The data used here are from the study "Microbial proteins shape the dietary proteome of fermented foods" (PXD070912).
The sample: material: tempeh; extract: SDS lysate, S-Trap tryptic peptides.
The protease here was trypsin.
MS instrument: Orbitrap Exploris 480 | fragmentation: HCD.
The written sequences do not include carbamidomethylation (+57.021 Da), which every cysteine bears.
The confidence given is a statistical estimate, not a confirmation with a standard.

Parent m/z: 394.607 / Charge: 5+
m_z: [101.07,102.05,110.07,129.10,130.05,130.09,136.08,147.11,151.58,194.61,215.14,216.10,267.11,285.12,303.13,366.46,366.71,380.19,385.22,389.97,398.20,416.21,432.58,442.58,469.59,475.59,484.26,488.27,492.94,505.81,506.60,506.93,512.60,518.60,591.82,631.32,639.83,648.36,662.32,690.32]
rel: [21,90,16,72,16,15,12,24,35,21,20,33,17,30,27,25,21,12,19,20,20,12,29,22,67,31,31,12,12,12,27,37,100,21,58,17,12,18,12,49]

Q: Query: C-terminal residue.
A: K = lysine.

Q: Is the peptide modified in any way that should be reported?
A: No.

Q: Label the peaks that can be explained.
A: 102.05 [immonium E], 129.10 [y1-H2O], 591.82 [y10²⁺], 216.10 [b2], 475.59 [y12³⁺], 484.26 [y8²⁺], 285.12 [b3-H2O], 432.58 [y11³⁺], 303.13 [b3], 147.11 [y1], 101.07 [a1], 518.60 [y13³⁺], 398.20 [b4-H2O], 385.22 [y3-H2O], 648.36 [y11²⁺], 110.07 [immonium H], 130.09 [y1-NH3], 416.21 [b4]

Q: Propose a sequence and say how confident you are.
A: QSSLEEISKHRAEAQQK
Confidence in the match: firm

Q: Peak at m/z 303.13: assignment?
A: That's b3 at m/z 303.13, in other words the first 3 residues (QSS), charge 1+.

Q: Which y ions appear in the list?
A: y1, y8, y10, y11, y12 and y13.

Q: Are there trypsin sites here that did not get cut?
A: 2 (after K9 and R11).